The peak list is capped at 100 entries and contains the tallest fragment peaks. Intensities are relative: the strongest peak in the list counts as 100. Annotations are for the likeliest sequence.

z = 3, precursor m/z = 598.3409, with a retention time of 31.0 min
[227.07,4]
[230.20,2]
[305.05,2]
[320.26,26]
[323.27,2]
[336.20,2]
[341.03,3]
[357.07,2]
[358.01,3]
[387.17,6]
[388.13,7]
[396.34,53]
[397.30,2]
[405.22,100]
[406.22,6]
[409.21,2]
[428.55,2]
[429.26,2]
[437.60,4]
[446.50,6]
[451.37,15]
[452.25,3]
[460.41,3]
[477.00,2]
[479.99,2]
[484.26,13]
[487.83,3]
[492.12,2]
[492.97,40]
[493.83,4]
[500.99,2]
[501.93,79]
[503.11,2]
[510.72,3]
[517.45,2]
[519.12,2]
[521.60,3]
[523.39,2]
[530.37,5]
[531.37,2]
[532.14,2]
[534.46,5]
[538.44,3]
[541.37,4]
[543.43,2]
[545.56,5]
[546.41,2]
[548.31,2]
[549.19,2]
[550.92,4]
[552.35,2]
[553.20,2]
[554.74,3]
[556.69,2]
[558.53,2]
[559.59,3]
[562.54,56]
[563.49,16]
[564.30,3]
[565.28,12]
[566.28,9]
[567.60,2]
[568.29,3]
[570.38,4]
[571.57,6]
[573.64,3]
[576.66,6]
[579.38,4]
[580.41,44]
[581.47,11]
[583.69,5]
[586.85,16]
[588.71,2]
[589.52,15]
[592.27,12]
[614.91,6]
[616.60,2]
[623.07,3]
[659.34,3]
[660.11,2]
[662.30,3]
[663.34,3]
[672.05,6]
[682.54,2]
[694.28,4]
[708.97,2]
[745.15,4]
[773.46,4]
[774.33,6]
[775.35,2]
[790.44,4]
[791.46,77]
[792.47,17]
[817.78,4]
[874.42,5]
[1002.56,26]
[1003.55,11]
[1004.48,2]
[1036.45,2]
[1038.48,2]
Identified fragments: 451.37 [y1 +K(+304.21)], 565.28 [y2 +N], 791.46 [y4 +PE], 396.34 [y4²⁺], 530.37 [b2 +K(+304.21)P], 659.34 [b3 +E], 874.42 [b5 +NT], 1002.56 [b6 +Q], 501.93 [b6²⁺], 492.97 [b6-H2O²⁺], 405.22 [a1], 592.27 [prec-H2O³⁺], 452.25 [y1 isotope], 531.37 [b2 isotope], 792.47 [y4 isotope], 1003.55 [b6 isotope]
Top candidate: K(+304.21)PENTQPENK(+304.21), probability 0.90
Mods: a TMTpro tag on K1 and a TMTpro tag on K10; Elemental formula: C65[13C]14H131N17[15N]4O25; Monoisotopic mass: 1791.9976 Da; Matched intensity: 51%; Bonds covered: 6 of 9; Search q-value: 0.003; Taxon: Homo sapiens; Measured neutral mass: 1792.001 Da; Residues whose order the peaks leave open: K1-P2, N4-T5, P7-E8

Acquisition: Sample origin: Homo sapiens. Sample conditions: strain: HEK293; material: streptavidin pulldown of cell lysate; extract: biotinylated proteins (BASU proximity labelling, streptavidin enrichment); mixed conditions: ZIKV sfRNA-BoxB or control RNA motif, Zika virus or mock infection. Digestion: trypsin. Mass spectrometer Q Exactive HF, fragmentation CID. Expect fragment mass errors of up to 0.5 m/z.